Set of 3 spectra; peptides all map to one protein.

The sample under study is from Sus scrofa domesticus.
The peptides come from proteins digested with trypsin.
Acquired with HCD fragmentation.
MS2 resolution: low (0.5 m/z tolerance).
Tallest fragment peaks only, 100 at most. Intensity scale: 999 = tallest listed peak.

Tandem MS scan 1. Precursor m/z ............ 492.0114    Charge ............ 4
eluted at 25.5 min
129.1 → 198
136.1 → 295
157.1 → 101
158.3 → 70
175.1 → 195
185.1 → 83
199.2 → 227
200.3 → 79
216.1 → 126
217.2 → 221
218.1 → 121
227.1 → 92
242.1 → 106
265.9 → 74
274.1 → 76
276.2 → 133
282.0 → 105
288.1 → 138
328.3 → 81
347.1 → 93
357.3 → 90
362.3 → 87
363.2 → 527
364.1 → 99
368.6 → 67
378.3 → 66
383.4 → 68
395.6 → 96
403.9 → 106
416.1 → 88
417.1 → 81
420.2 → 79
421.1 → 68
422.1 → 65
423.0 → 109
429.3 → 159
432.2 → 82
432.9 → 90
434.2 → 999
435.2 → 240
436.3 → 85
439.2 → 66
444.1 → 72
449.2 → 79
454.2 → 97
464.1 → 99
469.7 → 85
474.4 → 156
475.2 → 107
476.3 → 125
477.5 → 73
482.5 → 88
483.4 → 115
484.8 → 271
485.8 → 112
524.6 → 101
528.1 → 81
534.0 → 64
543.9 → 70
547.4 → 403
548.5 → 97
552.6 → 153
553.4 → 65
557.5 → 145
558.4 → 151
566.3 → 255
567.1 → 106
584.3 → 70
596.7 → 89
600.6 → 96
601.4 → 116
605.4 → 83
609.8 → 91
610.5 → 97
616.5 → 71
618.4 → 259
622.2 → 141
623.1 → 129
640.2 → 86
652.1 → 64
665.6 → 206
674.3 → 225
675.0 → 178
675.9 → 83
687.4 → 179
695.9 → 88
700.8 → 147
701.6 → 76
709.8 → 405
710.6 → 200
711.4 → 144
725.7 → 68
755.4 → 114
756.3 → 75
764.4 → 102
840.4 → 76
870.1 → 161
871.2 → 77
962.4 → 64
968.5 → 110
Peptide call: KLNREAQQYSEALASTR
Reliability: near certain, 99%
Peak labels:
- 136.1: immonium Y
- 157.1: y1-H2O
- 175.1: y1
- 274.1: y5++
- 276.2: y2
- 363.2: y3
- 364.1: y3 iso1
- 434.2: y4
- 435.2: y4 iso1
- 484.8: b8++
- 547.4: y5
- 548.5: y5 iso1
- 566.3: b9++
- 609.8: b10++
- 618.4: y6
- 674.3: b11++
- 709.8: b12++
- 840.4: b7
- 968.5: b8

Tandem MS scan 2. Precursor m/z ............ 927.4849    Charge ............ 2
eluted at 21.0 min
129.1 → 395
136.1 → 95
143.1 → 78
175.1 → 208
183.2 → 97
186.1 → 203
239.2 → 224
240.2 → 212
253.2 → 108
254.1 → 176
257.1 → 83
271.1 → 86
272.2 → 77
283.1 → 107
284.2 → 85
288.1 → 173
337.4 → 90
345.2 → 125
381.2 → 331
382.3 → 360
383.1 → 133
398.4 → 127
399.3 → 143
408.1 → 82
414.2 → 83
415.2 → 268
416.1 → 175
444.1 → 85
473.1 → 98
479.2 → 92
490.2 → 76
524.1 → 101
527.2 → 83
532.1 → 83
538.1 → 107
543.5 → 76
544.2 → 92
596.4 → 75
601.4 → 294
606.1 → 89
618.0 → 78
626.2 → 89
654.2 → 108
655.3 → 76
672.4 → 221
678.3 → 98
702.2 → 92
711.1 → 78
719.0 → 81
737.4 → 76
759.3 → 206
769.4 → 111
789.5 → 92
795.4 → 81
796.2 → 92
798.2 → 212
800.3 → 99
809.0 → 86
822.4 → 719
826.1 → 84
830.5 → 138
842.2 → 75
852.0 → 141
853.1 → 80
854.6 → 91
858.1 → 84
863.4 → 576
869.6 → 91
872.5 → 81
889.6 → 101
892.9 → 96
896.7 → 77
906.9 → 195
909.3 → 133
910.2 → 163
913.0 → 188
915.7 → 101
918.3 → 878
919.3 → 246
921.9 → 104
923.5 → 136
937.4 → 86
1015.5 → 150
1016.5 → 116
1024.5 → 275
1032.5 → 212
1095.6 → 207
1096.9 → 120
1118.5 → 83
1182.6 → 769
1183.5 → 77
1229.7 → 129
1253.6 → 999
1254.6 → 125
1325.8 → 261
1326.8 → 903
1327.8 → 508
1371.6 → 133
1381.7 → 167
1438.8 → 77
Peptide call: KMGVGKASASDGSSFVVAR
Reliability: near certain, 99%
Peak labels:
- 175.1: y1
- 345.2: y3
- 473.1: b5
- 601.4: b6
- 672.4: b7
- 678.3: y6
- 759.3: b8
- 769.4: y16++
- 822.4: y8
- 830.5: b9
- 863.4: y18++
- 918.3: precursor-H2O++
- 937.4: y9
- 1015.5: b11-NH3
- 1016.5: b11-NH3 iso1
- 1024.5: y10
- 1032.5: b11
- 1095.6: y11
- 1182.6: y12
- 1183.5: y12 iso1
- 1253.6: y13
- 1254.6: y13 iso1
- 1381.7: y14
- 1438.8: y15

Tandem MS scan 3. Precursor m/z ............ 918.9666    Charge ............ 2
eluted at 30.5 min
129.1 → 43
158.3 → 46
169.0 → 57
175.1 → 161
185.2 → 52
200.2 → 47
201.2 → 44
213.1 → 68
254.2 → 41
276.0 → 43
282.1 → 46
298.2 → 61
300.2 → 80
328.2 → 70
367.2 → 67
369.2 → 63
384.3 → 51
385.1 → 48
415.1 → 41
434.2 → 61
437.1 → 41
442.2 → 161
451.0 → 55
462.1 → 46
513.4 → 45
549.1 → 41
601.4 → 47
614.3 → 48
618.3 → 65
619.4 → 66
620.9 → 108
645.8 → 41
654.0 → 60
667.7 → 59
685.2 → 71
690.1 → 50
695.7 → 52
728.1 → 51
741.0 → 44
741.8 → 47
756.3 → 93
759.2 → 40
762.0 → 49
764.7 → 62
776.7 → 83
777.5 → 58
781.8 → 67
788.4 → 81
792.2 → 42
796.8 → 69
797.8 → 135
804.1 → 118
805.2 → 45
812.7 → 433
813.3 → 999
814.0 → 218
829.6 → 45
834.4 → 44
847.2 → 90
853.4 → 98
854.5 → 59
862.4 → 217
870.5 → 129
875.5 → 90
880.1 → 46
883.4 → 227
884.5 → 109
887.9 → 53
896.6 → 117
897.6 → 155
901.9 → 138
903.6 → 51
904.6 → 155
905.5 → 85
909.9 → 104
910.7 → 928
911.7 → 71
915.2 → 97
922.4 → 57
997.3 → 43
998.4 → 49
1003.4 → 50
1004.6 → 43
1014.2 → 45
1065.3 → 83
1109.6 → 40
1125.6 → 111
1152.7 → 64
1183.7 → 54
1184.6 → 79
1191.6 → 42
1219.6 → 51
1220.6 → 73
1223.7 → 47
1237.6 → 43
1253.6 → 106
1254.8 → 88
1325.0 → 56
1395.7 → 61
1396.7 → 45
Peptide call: LNREAQQYSEALASTR
Reliability: near certain, 99%
Peak labels:
- 175.1: y1
- 200.2: a2
- 367.2: b3-NH3
- 384.3: b3
- 434.2: y4
- 513.4: b4
- 618.3: y6
- 834.4: y8
- 853.4: y15-H2O++
- 862.4: y15++
- 909.9: precursor-H2O++
- 1003.4: b8
- 1125.6: y10
- 1219.6: b10
- 1253.6: y11

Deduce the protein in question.
Golgi-associated plant pathogenesis-related protein 1 (GLIPR2, A0A5G2QSD6).

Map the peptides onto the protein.
KLNREAQQYSEALASTR (83-99), LNREAQQYSEALASTR (84-99), KMGVGKASASDGSSFVVAR (163-181).

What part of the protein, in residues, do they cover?
Residue count: 36 covered of 203 total (18%).